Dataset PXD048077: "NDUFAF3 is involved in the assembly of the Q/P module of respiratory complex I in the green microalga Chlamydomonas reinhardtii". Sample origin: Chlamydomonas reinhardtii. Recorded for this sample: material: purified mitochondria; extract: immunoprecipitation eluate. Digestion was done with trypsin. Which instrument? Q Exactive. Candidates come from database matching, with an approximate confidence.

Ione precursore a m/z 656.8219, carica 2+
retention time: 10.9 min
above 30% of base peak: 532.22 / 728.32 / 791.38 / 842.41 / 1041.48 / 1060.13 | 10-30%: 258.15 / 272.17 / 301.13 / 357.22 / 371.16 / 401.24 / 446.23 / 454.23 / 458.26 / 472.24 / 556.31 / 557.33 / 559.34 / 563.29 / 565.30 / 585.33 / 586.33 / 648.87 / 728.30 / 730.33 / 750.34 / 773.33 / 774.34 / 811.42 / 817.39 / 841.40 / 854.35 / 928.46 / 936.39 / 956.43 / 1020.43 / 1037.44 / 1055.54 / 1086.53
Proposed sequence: VEKDIPEDDPR
Match probability: 0.99
Elemental formula: C55H89N15O22
Share of listed intensity explained: 37%
Bonds covered: 5 of 10
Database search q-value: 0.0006
Precursor neutral mass: 1311.629 Da
Stretches of unproven order: V1-K3, P6-E7, P10-R11
Fragment annotation:
272.17: y_2+
357.22: b_3+
454.23: b_4-H2O+
472.24: b_4+
557.33: a_5+
585.33: b_5+
728.32: y_6+
811.42: b_7+
841.40: y_7+
956.43: y_8+
1041.48: b_9+